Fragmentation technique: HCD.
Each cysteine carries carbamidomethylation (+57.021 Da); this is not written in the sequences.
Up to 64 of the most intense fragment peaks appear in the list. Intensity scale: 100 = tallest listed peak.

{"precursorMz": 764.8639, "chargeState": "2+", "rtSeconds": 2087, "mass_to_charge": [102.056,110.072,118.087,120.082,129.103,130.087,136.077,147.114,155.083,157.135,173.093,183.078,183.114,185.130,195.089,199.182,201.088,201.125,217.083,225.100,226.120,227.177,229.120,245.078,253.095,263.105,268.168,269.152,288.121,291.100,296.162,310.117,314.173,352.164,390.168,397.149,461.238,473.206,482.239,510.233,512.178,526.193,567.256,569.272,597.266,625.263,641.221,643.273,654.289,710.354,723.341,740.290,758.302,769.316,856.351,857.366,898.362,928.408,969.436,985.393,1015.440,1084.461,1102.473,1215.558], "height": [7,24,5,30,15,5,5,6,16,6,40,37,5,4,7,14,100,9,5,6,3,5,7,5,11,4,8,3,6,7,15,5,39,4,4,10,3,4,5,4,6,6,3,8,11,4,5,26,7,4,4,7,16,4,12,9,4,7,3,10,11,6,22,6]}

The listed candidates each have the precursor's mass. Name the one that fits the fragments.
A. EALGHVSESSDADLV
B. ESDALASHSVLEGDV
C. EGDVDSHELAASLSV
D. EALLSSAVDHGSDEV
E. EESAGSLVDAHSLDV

(D)
b and y ions matched in the spectrum: 4 for A, 2 for B, 2 for C, 10 for D and 1 for E.

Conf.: 0.99
Peak annotations: a1+ (102.056), immonium H (110.072), y1+ (118.087), internal-AL-CO (157.135), a2+ (173.093), b2-H2O+ (183.078), internal-LS-H2O (183.114), internal-AL (185.130), internal-HG (195.089), internal-LL-CO (199.182), b2+ (201.088), internal-LS (201.125), internal-DE-CO (217.083), internal-DH-CO (225.100), internal-LL (227.177), y2-H2O+ (229.120), internal-DE (245.078), internal-DH (253.095), b3-H2O+ (296.162), internal-DHG (310.117), b3+ (314.173), internal-VDH (352.164), internal-DHGS (397.149), y6-H2O+ (625.263), y6+ (643.273), y7-H2O+ (740.290), y7+ (758.302), y8+ (857.366), y9+ (928.408), y10+ (1015.440), y11-H2O+ (1084.461), y11+ (1102.473), y12+ (1215.558)